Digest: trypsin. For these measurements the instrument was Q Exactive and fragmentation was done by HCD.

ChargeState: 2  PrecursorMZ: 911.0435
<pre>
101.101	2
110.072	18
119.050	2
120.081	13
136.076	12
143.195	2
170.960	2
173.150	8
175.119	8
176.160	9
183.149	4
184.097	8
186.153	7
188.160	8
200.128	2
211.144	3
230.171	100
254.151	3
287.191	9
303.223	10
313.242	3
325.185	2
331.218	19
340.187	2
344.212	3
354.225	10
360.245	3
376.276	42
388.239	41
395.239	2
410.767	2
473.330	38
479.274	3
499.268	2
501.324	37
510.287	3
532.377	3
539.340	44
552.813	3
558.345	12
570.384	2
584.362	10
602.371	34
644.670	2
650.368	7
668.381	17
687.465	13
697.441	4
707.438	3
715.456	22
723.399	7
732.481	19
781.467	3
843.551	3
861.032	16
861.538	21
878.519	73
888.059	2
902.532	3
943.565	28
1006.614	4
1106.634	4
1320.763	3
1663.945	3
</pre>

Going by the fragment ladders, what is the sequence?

Precursor m/z 911.0435, charge 2+, neutral mass 1820.072 Da.

y ions, from the C-terminus, starting at water plus a proton (19.018):
y1 376.276: +357.258 = K(+229.16)
y2 539.340: +163.064 = Y
y3 668.381: +129.041 = E
y4 781.467: +113.086 = L/I
y5 878.519: +97.052 = P
y? 1106.634: +228.115 = a gap that may be D + L/I, or E + V (this step gives no order)
y? 1320.763: +214.129 = a gap that may be L/I + T (this step gives no order)
Gap from the last y ion to MH+: 500.32 = a stretch of undetermined residues

b ladder as read from the N-terminus, with a proton (1.007) as the base:
b1 331.218: +330.211 = T with the terminal +229.16
b2 388.239: +57.021 = G
b3 501.324: +113.085 = L/I
b4 602.371: +101.047 = T
b5 715.456: +113.085 = L/I
b? 943.565: +228.109 = a gap that may be D + L/I, or E + V, or M + P (this step gives no order)

The steps fix [TMT6plex]-TGLTL[228.109]PLEYK[TMT6plex], where a mass stands for residues that they leave open. Leu and Ile weigh the same, so both are written L.

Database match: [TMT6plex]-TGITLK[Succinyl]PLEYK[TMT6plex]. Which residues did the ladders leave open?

K[Succinyl] weighs 228.111, for the gap of 228.109.
Total: 1820.070 Da calculated, 1820.072 Da from the precursor.

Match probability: 0.90
Assignments: 136.076 is Y immonium, 183.149 is int. PL-CO, 211.144 is int. PL, 230.171 is cleaved tag, 303.223 is a1, 331.218 is b1, 340.187 is int. PLE, 360.245 is a2, 376.276 is y1, 388.239 is b2, 473.330 is a3, 501.324 is b3, 539.340 is y2, 584.362 is b4-H2O, 602.371 is b4, 650.368 is y3-H2O, 668.381 is y3, 687.465 is a5, 697.441 is b5-H2O, 715.456 is b5, 781.467 is y4, 878.519 is y5, 902.532 is prec-NH3++, 943.565 is b6, 1106.634 is y6, 1320.763 is y8